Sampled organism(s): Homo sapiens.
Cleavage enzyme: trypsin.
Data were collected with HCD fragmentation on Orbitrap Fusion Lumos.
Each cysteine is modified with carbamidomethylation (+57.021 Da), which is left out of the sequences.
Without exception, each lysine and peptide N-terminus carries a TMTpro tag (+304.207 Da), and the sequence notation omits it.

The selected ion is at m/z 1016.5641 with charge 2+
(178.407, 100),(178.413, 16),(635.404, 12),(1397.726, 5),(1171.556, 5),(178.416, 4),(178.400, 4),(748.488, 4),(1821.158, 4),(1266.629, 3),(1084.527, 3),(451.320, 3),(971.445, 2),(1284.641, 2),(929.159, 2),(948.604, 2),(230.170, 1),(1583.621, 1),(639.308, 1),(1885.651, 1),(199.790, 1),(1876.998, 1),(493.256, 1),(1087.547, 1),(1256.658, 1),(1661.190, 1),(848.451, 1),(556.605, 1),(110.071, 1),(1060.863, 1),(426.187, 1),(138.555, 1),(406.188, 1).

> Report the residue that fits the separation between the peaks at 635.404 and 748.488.
The two peaks differ by 113.084; this matches leucine or isoleucine (L/I), residue mass 113.084.

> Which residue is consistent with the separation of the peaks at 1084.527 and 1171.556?
The step is 87.029; serine (S) has residue mass 87.032 and matches it.

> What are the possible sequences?
- CSSSGSTISILPSK [0.99]

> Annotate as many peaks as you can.
635.40 → y3+
1397.73 → b11+
1171.56 → b9+
748.49 → y4+
1266.63 → b10-H2O+
1084.53 → b8+
451.32 → y1+
971.45 → b7+
1284.64 → b10+
948.60 → y6+
639.31 → b3+

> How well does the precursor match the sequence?
Calculated m/z 1016.5656 implies an error of -1.5 ppm.